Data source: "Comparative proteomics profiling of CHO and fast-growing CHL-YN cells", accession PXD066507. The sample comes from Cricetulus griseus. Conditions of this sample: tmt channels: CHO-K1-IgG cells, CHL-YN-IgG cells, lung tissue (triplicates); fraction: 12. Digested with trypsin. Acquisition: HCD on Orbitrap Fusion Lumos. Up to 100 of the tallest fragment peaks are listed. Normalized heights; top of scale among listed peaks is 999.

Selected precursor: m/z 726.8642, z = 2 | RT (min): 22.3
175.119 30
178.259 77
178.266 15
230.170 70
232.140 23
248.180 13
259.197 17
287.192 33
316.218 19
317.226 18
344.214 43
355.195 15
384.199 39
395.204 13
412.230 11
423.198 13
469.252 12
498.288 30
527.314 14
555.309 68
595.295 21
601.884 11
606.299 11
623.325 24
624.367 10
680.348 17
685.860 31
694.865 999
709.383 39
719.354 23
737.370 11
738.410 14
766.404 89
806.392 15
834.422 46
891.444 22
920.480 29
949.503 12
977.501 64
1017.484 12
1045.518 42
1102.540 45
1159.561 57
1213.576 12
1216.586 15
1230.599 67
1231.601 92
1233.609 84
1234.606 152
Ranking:
- (+229.16)-GGPGGPGGPGGPM(+15.99)GR	99%
Modifications: a TMT 6/10/11-plex tag on the N-terminus and oxidation on M13 | Error: -0.3 ppm | Stretches of unproven order: P3-G4, P6-G7, P9-G10, P12-M13
What each peak is: y1 175.119, intact tag 230.170, y2 232.140, a1 259.197, b1 287.192, a2 316.218, b2 344.214, y4-CH4SO 412.230, y5-CH4SO 469.252, b4 498.288, a5 527.314, b5 555.309, y7-CH4SO 623.325, y8-CH4SO 680.348, precursor-CH4SO^2 694.865, b7 709.383, y9-CH4SO 737.370, a8 738.410, b8 766.404, y10-CH4SO 834.422, y11-CH4SO 891.444, b10 920.480, a11 949.503, b11 977.501, y13-CH4SO 1045.518, y14-CH4SO 1102.540